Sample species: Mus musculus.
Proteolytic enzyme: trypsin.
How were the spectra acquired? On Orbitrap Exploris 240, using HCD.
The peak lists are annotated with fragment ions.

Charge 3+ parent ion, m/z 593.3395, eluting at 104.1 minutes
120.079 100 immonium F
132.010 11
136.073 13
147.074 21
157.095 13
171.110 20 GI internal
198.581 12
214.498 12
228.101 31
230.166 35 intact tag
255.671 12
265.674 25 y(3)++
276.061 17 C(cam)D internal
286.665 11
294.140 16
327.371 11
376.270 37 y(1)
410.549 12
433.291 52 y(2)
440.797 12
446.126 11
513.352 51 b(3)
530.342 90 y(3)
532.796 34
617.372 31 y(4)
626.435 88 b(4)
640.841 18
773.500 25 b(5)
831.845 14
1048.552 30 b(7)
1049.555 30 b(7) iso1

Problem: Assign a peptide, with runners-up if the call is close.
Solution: (tmt)-LGILFC(cam)DLSPGK(tmt)
Confidence: 99%

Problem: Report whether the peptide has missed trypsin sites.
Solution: No, none.

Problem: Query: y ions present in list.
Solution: y1, y2, y3 and y4.

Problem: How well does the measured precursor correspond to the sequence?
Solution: -13.9 ppm, based on a calculated m/z of 593.3477.

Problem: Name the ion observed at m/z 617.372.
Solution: The identity of the m/z 617.372 peak is y(4): the last 4 residues (SPGK), charge 1+.